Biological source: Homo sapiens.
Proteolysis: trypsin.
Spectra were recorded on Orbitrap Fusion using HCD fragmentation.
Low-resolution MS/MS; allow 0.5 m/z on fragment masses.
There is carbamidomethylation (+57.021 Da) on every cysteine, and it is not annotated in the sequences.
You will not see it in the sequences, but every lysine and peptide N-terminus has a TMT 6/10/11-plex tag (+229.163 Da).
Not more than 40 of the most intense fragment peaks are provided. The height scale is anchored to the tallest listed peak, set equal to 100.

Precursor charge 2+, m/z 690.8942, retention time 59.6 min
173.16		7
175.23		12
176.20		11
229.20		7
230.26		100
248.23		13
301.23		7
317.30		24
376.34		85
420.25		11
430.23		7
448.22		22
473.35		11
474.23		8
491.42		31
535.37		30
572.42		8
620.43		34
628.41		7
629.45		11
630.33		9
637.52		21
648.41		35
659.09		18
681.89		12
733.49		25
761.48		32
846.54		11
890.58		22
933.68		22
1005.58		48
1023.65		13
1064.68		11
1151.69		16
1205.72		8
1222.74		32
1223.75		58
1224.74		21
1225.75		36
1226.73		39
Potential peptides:
#1 SMSLLEDK: 99%
Mods: only the fixed ones
Formula: C54[13C]8H107N11[15N]2O19S
Error: +0.2 ppm
Share of listed intensity explained: 50%
Source protein: Retinoid-inducible serine carboxypeptidase (SCPEP1, Q9HB40)
Observed mass: 1379.774 Da
Cleavage: one end was not made by the enzyme
Order not shown by the fragments: none
Assignments:
m/z 317.30: b1
m/z 376.34: y1
m/z 420.25: a2
m/z 430.23: b2-H2O
m/z 448.22: b2
m/z 473.35: y2-H2O
m/z 491.42: y2
m/z 535.37: b3
m/z 620.43: y3
m/z 648.41: b4
m/z 681.89: parent-H2O++
m/z 733.49: y4
m/z 761.48: b5
m/z 846.54: y5
m/z 890.58: b6
m/z 933.68: y6
m/z 1005.58: b7
m/z 1064.68: y7